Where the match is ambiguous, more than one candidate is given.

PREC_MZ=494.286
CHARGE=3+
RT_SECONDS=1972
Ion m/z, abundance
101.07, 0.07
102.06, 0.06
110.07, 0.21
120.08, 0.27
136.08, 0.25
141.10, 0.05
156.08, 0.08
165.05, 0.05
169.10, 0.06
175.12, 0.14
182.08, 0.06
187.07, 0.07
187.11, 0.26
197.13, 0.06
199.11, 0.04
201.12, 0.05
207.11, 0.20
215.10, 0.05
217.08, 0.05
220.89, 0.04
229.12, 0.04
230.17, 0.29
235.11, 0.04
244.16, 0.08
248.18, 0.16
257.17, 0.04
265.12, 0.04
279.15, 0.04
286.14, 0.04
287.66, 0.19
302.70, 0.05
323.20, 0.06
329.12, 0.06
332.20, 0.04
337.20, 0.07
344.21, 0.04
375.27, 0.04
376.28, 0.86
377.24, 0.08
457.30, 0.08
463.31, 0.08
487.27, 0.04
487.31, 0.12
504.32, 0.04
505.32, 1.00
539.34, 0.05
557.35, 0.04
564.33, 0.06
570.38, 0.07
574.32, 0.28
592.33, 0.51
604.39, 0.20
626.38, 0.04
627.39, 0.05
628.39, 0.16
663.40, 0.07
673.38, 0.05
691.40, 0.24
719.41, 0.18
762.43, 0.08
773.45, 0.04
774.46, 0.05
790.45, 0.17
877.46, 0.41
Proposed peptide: (+229.16)-FQSVADVEK(+229.16), probability 99%
Theoretical neutral mass: 1479.8339 Da; Matched intensity: 67%; Cleavages seen: 7 of 8; Source protein: DUF89 family protein (DQK91_10205, A0A6P1ZHA8); Protein positions: 507-515; Organism: Oceanidesulfovibrio marinus; Measured neutral mass: 1479.836 Da; Order taken from the database: Q2-S3
Ion assignments:
101.07,immonium Q
102.06,immonium E
120.08,immonium F
169.10,internal-SV-H2O
187.07,internal-AD
187.11,internal-SV
201.12,internal-VE-CO
215.10,internal-DV
229.12,internal-VE
230.17,tag ion
244.16,y2-H2O++
286.14,internal-VAD
302.70,y3++
376.28,y1
377.24,b1
487.31,y2-H2O
505.32,y2
564.33,a3
574.32,b3-H2O
592.33,b3
604.39,y3
663.40,a4
673.38,b4-H2O
691.40,b4
719.41,y4
762.43,b5
790.45,y5
877.46,b6

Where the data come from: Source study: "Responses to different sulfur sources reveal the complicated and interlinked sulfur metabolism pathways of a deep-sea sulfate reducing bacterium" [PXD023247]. Source organism: Oceanidesulfovibrio marinus. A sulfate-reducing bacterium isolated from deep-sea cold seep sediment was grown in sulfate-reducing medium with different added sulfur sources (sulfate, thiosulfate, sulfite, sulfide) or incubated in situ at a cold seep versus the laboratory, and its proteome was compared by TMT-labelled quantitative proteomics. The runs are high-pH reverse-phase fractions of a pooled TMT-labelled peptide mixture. Experimental condition: run type: fraction series; strain: CS1; material: cells. Proteins were proteolysed with trypsin. Instrument = Q Exactive Plus; fragmentation = HCD.